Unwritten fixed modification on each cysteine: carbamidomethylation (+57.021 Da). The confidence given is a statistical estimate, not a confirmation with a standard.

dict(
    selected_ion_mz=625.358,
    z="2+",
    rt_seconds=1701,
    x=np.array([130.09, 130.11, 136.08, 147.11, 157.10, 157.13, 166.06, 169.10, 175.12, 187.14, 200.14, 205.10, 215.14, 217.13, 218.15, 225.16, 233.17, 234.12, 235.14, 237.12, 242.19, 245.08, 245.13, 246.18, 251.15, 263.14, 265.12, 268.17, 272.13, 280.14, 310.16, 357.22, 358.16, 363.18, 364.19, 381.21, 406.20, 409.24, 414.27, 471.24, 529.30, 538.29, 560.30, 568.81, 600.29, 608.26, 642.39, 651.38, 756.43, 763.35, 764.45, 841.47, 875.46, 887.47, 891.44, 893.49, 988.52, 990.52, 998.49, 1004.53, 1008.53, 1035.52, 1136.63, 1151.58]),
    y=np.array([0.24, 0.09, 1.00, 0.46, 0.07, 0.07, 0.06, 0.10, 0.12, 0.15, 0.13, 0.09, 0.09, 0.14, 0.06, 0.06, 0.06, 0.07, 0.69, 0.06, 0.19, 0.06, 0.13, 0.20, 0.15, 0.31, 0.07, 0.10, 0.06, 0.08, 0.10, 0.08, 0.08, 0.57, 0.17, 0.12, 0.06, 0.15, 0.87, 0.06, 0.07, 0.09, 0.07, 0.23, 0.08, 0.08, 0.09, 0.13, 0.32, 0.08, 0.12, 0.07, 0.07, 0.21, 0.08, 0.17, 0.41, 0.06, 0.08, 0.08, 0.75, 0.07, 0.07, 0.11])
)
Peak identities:
147.11: y1+ +K
246.18: y2+ +V
409.24: y3+ +Y
538.29: y4+ +E
651.38: y5+ +L
764.45: y6+ +I
893.49: y7+ +E
1008.53: y8+ +D
1136.63: y9+ +K
568.81: y9++
242.19: b2+ +LK
357.22: b3+ +D
841.47: b7+
1004.53: b8+ +Y
130.09: y1-NH3+
990.52: y8-H2O+
560.30: y9-NH3++
225.16: b2-NH3+
358.16: internal DEI
406.20: internal LEY
471.24: internal DEIL
136.08: imm. Y
Top candidate: LKDEILEYVK
Conf.: 0.99
Alternative assignments: none close
Chemical formula: C58H96N12O18; Calculated mass: 1248.6966 Da; Matched intensity: 40%; Bond coverage: 9 of 9; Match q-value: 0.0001

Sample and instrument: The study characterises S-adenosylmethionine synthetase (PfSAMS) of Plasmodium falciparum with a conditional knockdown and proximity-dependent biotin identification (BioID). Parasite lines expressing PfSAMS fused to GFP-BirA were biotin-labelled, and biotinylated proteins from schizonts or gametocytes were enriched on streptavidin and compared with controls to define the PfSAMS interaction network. The sample: organism: Plasmodium falciparum; strain: NF54; extract: streptavidin pull-down of biotinylated proteins; method: nanoLC-MS/MS Orbitrap Exploris 480 DDA positive mode. Digestion was done with trypsin. Ions fragmented via HCD.